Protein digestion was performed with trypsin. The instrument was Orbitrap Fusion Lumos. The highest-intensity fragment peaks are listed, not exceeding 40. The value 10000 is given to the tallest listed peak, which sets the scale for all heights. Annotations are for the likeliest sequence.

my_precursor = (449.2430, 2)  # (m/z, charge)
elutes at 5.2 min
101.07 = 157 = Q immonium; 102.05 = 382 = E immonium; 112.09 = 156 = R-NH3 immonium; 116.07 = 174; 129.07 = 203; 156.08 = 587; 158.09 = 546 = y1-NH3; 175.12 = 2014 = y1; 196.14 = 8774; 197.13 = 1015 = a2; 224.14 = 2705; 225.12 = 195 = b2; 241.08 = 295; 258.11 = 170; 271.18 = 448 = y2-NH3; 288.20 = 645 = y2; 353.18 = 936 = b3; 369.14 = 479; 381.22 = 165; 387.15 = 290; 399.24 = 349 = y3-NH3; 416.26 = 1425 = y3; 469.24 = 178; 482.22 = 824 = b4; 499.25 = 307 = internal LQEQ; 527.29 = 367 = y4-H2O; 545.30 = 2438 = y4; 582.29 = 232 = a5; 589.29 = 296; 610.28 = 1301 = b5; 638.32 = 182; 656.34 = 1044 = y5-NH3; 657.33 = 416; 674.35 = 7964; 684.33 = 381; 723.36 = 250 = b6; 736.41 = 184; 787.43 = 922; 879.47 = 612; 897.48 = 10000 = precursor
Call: [-17.0265]-QLQEQLR, probability 55%; else [-17.0265]-QLQEQIR, probability 40%
Observed mass: 896.471 Da